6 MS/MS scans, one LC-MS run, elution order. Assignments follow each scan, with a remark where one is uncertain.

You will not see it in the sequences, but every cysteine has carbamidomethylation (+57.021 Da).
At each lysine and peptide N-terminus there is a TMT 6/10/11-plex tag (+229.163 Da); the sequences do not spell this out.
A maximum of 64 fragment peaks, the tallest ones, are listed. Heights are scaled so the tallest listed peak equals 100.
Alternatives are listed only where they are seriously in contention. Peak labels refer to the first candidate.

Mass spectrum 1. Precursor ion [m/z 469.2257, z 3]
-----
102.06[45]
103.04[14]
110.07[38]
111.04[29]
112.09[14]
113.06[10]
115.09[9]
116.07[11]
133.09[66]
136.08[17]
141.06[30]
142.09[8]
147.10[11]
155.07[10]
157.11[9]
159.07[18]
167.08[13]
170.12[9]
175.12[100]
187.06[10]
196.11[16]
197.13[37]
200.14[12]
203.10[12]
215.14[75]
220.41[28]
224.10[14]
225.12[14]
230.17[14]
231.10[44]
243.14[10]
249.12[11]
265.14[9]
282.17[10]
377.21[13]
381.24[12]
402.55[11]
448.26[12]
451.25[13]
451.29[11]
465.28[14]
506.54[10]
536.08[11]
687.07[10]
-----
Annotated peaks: no ion series assigned
Assignment: none found
Precursor neutral mass: 1404.655 Da

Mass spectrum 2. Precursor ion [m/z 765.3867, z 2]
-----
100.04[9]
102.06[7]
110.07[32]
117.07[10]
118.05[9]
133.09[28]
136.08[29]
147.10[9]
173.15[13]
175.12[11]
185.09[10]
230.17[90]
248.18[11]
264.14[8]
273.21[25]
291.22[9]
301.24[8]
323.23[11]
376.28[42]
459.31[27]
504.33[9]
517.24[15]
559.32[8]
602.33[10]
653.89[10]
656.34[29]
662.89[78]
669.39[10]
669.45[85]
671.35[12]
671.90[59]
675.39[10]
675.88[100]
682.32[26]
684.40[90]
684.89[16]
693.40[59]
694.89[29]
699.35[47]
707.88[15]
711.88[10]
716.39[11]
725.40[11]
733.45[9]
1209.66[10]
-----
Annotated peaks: no ion series assigned
Assignment: not identified
Precursor neutral mass: 1528.759 Da

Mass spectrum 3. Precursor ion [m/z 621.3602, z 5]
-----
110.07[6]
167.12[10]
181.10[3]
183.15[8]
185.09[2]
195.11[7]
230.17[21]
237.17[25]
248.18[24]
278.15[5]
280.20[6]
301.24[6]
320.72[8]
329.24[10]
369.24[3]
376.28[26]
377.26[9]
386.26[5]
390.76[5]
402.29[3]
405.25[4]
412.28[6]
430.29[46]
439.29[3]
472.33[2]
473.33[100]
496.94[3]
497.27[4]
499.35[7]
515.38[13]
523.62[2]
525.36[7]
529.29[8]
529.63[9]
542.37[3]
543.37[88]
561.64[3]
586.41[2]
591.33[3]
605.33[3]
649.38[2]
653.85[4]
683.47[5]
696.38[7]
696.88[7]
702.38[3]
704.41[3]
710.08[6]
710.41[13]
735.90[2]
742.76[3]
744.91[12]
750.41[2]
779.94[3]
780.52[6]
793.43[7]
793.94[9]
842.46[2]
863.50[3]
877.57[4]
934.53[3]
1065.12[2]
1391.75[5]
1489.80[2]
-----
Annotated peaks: no ion series assigned
Assignment: no peptide assigned
Precursor neutral mass: 3101.765 Da

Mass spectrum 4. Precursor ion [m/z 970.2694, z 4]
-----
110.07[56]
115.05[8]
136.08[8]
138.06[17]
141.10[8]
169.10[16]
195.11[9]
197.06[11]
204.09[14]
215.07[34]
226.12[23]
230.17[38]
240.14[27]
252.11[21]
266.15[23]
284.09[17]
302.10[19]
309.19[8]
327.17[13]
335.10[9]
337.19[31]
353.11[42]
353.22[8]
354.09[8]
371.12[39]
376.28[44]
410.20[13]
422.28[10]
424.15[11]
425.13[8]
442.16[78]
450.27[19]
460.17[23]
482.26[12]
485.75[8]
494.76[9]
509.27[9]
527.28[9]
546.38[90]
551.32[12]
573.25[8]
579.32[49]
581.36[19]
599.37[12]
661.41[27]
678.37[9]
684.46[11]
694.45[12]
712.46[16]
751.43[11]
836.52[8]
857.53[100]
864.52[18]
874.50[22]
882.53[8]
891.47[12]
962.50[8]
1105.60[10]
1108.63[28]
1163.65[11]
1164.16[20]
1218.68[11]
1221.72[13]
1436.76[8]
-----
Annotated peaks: no ion series assigned
Assignment: unknown
Precursor neutral mass: 3877.048 Da

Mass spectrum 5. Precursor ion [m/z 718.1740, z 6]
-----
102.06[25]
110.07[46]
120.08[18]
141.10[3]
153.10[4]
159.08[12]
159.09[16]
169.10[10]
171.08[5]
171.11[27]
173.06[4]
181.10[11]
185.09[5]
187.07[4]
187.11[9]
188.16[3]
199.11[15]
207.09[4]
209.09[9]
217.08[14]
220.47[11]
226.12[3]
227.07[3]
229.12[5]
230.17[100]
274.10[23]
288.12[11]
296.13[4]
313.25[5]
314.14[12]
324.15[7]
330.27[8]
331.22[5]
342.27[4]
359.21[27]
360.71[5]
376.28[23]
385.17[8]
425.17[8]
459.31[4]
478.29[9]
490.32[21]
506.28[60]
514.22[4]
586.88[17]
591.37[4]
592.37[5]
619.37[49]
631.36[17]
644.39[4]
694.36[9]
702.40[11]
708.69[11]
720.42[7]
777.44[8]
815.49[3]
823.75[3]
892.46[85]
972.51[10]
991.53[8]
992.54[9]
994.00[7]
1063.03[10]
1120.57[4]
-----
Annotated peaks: no ion series assigned
Assignment: unknown
Precursor neutral mass: 4303.000 Da

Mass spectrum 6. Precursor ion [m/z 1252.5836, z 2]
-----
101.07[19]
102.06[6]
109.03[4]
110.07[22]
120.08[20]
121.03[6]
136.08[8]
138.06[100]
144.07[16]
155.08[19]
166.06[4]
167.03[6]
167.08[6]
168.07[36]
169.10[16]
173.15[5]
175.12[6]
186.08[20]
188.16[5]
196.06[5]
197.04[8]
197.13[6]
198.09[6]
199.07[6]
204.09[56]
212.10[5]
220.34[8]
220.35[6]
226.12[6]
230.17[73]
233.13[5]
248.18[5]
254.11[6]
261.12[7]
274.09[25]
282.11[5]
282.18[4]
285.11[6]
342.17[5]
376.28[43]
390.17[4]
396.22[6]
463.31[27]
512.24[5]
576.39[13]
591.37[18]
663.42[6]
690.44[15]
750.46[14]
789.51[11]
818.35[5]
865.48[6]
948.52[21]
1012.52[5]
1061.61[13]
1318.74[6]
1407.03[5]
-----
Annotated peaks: immonium H (110.07) | immonium F (120.08) | immonium Y (136.08) | cleaved tag (230.17) | y1 (376.28) | y2 (463.31) | y3 (576.39) | y4 (663.42) | y5 (750.46)
Assignment: VDFIS[+79.9663]PGHDY[+79.9663]SFSSLSK (toss-up, 50%) / VDFIS[+79.9663]PGHDYS[+79.9663]FSSLSK (long shot, 10%) / VDFISPGHDY[+79.9663]S[+79.9663]FSSLSK (long shot, 10%)
Precursor neutral mass: 2503.153 Da

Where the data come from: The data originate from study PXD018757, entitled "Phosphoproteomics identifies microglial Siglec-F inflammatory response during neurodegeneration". Taxon: Mus musculus. Recorded for this sample: method: TMT labelled, phosphopeptide enrichment, LC-MS/MS. Protease for the digest: trypsin. Fragmentation type: HCD.